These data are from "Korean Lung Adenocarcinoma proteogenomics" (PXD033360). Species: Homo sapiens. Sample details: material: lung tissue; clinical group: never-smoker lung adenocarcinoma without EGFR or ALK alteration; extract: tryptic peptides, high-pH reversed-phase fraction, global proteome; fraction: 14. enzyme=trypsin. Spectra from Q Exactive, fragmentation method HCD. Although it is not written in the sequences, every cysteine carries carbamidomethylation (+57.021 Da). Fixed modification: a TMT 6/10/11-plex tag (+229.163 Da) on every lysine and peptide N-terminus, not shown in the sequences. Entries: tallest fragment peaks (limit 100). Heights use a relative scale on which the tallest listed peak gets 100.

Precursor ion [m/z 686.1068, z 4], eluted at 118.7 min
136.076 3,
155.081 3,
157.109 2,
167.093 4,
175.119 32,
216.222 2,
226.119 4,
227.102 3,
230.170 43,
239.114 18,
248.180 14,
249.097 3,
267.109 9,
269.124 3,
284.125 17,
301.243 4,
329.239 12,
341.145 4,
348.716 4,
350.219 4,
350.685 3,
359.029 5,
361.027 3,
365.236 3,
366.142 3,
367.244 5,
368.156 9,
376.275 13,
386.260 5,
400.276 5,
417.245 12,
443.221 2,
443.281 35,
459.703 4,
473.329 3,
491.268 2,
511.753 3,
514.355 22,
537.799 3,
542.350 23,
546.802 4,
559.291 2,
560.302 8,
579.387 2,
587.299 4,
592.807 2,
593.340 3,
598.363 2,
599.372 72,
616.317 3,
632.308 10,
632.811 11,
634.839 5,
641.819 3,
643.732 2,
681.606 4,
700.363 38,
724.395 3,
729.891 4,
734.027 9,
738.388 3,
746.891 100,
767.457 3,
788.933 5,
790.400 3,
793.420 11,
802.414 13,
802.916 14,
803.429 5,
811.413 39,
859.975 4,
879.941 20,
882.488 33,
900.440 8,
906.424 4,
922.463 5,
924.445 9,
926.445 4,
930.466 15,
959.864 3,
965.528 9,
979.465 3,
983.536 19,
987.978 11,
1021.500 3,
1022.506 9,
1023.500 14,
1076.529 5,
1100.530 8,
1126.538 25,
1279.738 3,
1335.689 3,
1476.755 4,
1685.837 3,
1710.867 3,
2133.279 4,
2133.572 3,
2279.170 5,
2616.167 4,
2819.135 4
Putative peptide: VGGVGPADTHEPLRPEAEPGELER (0.99)
Chemical formula: C115[13C]4H190N33[15N]O40
Calculated mass: 2740.3983 Da
Matched intensity: 75%
Cleavages seen: 17 of 23
Source protein: Myosin phosphatase Rho-interacting protein (MPRIP, Q6WCQ1)
Position in protein: 560-583
Peak annotations:
155.081  internal GP
157.109  y(1)-H2O
175.119  y(1)
226.119  internal GPA
227.102  internal EP
230.170  tag ion
239.114  internal TH
249.097  internal HE-H2O
267.109  internal HE
284.125  internal PAD
301.243  a(1)
329.239  b(1)
341.145  internal GPAD
350.685  y(6)(2+)
367.244  internal PLR
368.156  internal THE
386.260  b(2)
417.245  y(3)
443.281  b(3)
514.355  a(4)
542.350  b(4)
593.340  internal PLRPE
599.372  b(5)
616.317  b(11)-H2O(2+)
641.819  y(11)(2+)
681.606  precursor-H2O(4+)
700.363  y(6)
734.027  y(20)(3+)
746.891  y(13)(2+)
767.457  b(7)
802.414  y(14)-H2O(2+)
802.916  y(14)-H2O(2+) M+1
811.413  y(14)(2+)
879.941  y(15)(2+)
882.488  b(8)
900.440  y(8)
930.466  y(16)(2+)
965.528  b(9)-H2O
979.465  y(17)-NH3(2+)
983.536  b(9)
987.978  y(17)(2+)
1023.500  y(18)(2+)
1100.530  y(20)(2+)
1126.538  y(10)